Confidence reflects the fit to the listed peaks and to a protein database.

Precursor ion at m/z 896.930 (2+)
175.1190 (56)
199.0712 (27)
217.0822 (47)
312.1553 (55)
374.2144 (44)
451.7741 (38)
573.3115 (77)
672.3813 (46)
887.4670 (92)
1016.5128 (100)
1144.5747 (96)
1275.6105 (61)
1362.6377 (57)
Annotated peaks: 175.1190 is y(1)+ | 374.2144 is y(3)+ | 573.3115 is y(5)+ | 672.3813 is y(6)+ | 887.4670 is y(8)+ | 1016.5128 is y(9)+ | 1144.5747 is y(10)+ | 1275.6105 is y(11)+ | 1362.6377 is y(12)+ | 217.0822 is b(2)+ | 199.0712 is b(2)-H2O+ | 312.1553 is b(3)-H2O+
Best hit: DTLTSMQESQVAQQAR
Probability: 99%
Could also be: none
Molecular formula: C71H121N23O29S
Share of listed intensity explained: 95%
Bonds covered: 10 of 15
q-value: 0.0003
Precursor neutral mass: 1791.845 Da

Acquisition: The sample was prepared from Equus caballus. Sample details: material: synovial fluid; extract: ProteoMiner depleted. Digest: trypsin. MS/MS acquired on Q Exactive.